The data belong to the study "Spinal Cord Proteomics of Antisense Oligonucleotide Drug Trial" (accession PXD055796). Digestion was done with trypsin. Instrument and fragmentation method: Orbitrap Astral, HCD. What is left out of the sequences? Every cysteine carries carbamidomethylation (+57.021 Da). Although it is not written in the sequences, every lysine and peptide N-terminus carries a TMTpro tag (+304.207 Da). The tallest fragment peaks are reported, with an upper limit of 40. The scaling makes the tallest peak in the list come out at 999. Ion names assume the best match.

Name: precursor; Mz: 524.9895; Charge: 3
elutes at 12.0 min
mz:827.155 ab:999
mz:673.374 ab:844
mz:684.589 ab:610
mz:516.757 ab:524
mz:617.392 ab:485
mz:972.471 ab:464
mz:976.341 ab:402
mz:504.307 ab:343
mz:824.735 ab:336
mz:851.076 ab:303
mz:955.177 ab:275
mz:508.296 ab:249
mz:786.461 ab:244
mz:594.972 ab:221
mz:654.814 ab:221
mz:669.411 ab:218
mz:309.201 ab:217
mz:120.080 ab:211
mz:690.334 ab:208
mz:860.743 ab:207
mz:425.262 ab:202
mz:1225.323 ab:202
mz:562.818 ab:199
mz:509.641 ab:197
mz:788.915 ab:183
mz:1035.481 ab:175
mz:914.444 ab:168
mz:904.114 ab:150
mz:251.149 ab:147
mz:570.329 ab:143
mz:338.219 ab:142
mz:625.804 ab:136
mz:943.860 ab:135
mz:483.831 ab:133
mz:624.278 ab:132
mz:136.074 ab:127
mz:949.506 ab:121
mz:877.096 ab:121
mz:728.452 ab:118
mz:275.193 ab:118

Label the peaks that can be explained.
425.262 (y3 +HLR), 673.374 (y5 +FT), 786.461 (y6 +I), 504.307 (b2 +QA), 617.392 (b3 +L), 508.296 (y4-18), 120.080 (F immonium)

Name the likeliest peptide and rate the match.
QALVAIFTHLR (confidence 99%)

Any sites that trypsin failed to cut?
No missed sites.

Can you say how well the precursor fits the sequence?
The expected m/z is 524.9897, making the error -0.4 ppm.

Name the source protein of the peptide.
Cytoplasmic dynein 1 heavy chain 1 (DYNC1H1, Q14204), residues 355 to 365.

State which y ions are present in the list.
y3, y5 and y6.